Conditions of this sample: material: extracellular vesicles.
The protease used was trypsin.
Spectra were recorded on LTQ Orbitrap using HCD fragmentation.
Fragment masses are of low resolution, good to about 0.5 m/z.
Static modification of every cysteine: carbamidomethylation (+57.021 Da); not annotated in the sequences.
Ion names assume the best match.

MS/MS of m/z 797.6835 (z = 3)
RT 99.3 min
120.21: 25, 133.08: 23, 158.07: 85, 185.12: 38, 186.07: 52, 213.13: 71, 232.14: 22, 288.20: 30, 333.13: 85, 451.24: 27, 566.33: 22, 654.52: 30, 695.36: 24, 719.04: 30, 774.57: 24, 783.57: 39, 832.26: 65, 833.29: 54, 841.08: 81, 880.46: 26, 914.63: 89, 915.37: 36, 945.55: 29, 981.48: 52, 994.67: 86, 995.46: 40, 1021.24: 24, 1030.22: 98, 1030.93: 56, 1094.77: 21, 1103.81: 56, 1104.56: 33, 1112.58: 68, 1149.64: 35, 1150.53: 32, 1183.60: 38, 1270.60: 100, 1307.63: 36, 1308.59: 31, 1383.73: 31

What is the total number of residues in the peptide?
Length: 20 residues.

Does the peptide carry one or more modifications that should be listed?
No, none.

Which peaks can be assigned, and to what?
y2 +LR (288.20), y3 +Y (451.24), y4 +D (566.33), y5 +E (695.36), y6 +H (832.26), y7 +I (945.55), y9 +GF (1149.64), y11 +GT (1307.63), y11++ (654.52), y12++ +E (719.04), y13++ +E (783.57), y14++ +D (841.08), y15++ +F (914.63), y16++ +C (994.67), y17++ +A (1030.22), y18++ +F (1103.81), b2 +NA (186.07), b3 +F (333.13), y13-H2O++ (774.57), a2 (158.07), y17-H2O++ or y17-NH3++ (1021.24), y18-H2O++ or y18-NH3++ (1094.77), immonium F (120.21), y9 13C (1150.53), y11 13C (1308.59)

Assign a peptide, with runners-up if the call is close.
NAFACFDEEGTGFIHEDYLR (0.99)

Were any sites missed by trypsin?
The peptide contains none.

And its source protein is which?
Myosin, light chain 12, genome duplicate 1 (myl12.1, Q6PHJ8), residues 105 to 124.